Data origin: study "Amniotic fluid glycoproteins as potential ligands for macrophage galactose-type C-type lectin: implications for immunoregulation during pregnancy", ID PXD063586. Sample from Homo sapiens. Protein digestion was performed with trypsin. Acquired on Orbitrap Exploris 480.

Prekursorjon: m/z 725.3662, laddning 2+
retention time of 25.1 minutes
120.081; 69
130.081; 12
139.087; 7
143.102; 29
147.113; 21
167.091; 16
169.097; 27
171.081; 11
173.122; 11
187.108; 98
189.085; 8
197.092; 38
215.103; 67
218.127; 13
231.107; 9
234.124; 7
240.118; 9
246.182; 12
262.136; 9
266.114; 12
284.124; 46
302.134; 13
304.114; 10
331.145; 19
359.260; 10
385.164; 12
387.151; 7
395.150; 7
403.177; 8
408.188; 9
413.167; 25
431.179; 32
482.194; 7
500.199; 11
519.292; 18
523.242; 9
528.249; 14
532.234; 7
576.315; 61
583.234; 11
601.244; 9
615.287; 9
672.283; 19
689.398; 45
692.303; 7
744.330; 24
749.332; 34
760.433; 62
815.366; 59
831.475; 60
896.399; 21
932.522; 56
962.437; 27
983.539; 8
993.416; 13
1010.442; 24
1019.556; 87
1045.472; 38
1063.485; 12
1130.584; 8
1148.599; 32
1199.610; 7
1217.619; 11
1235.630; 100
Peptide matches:
#1 (+26.02)-STSESTAALGC(+57.02)LVK [0.80]
Peak labels:
147.11 y1
246.18 y2
359.26 y3
519.29 y4
576.32 y5
689.40 y6
760.43 y7
831.48 y8
932.52 y9
1019.56 y10
1148.60 y11
1235.63 y12
215.10 b2
302.13 b3
431.18 b4
1130.58 y11-H2O
1217.62 y12-H2O
197.09 b2-H2O
284.12 b3-H2O
413.17 b4-H2O
500.20 b5-H2O
601.24 b6-H2O
672.28 b7-H2O
187.11 a2
304.11 internal-SES
331.15 internal-LGC(+57.02)